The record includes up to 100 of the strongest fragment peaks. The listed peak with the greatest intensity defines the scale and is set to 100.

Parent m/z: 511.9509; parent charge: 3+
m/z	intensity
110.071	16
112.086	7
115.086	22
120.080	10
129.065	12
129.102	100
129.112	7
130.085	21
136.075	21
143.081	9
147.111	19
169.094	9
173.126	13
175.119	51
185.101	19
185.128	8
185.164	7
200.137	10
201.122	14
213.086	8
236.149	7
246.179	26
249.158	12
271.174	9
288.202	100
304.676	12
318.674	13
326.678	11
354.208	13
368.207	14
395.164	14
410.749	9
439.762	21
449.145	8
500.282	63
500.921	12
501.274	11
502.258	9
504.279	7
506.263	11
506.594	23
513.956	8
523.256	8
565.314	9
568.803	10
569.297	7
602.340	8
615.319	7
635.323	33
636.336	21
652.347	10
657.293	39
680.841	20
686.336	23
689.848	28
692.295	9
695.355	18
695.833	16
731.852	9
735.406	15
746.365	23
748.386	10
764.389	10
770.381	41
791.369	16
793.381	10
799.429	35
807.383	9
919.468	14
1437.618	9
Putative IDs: {"LKEQHVIADPDIR": "very high"}
Molecular formula: C67H112N20O21
Error: -0.1 ppm
Matched intensity: 34%
From protein: Glycine--tRNA ligase beta subunit (glyS, A0ABM5LYU8)
Observed mass: 1532.831 Da
Residues whose order the peaks leave open: L1-H5, P10-D11
Interpreted peaks: 110.071 -> immonium H; 112.086 -> immonium R-NH3; 129.112 -> immonium R; 175.119 -> y1; 271.174 -> y2-NH3; 288.202 -> y2; 318.674 -> b5(2+); 354.208 -> b3-NH3; 368.207 -> b6(2+); 395.164 -> int(EQH); 500.282 -> y4; 506.263 -> precursor-NH3(3+); 523.256 -> int(KEQH); 615.319 -> y5; 636.336 -> b5; 686.336 -> y6; 735.406 -> b6; 799.429 -> y7

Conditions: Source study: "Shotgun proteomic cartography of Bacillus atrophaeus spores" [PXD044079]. The sample under study is from Bacillus atrophaeus ATCC 9372. Sample details: strain: ATCC 9372; material: spores; extract: SDS-PAGE single band, trypsin digest. Cleavage enzyme: trypsin. Analysis was carried out on Q Exactive HF.